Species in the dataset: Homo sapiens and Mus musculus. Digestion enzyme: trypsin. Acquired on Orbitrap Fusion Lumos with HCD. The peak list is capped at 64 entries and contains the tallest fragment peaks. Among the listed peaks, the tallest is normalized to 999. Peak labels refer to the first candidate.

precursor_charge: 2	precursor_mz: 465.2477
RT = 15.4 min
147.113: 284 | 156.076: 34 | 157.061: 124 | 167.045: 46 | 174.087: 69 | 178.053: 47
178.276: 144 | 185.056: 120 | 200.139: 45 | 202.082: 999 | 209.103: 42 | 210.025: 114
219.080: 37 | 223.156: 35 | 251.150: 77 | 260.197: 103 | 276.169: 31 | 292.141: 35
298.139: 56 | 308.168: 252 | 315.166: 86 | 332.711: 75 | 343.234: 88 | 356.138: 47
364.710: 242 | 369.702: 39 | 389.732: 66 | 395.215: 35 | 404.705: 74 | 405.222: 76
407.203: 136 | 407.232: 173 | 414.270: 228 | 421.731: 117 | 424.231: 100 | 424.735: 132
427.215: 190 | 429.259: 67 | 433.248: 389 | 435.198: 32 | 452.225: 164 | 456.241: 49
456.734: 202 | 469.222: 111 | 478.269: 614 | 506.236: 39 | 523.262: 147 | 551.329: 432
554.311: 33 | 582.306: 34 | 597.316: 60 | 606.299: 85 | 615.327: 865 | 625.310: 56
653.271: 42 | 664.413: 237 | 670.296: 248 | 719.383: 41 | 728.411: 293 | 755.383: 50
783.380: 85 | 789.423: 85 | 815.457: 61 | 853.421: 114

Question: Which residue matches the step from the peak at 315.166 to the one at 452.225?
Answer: The step is 137.059; histidine (H) has residue mass 137.059 and matches it.

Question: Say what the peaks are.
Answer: y1 = 147.113, a2 = 174.087, b2-NH3 = 185.056, b2 = 202.082, int HA = 209.103, int AM(ox) = 219.080, int LH-CO = 223.156, int LH = 251.150, y2 = 260.197, y5-CH4SO^2+ = 276.169, b3-NH3 = 298.139, y5^2+ = 308.168, b3 = 315.166, y6-CH4SO^2+ = 332.711, y3-CH4SO = 343.234, int HAM(ox) = 356.138, y6^2+ = 364.710, y7-CH4SO^2+ = 389.732, y3 = 407.232, y4-CH4SO = 414.270, y7^2+ = 421.731, a4 = 424.231, precursor-CH4SO^2+ = 433.248, b4-NH3 = 435.198, b4 = 452.225, precursor-H2O^2+ = 456.241, precursor-NH3^2+ = 456.734, int LHAM(ox) = 469.222, y4 = 478.269, b5-NH3 = 506.236, b5 = 523.262, y5-CH4SO = 551.329, b6-CH4SO = 606.299, y5 = 615.327, b6-NH3 = 653.271, y6-CH4SO = 664.413, b6 = 670.296, b7-CH4SO = 719.383, y6 = 728.411, a7 = 755.383, b7 = 783.380

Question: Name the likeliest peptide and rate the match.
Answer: SNLHAM(ox)IK [99%]

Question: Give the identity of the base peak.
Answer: The ion b2 accounts for m/z 202.082: the first 2 residues (SN), charge 1+.

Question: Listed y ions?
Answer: y1, y2, y3, y4, y5, y6 and y7.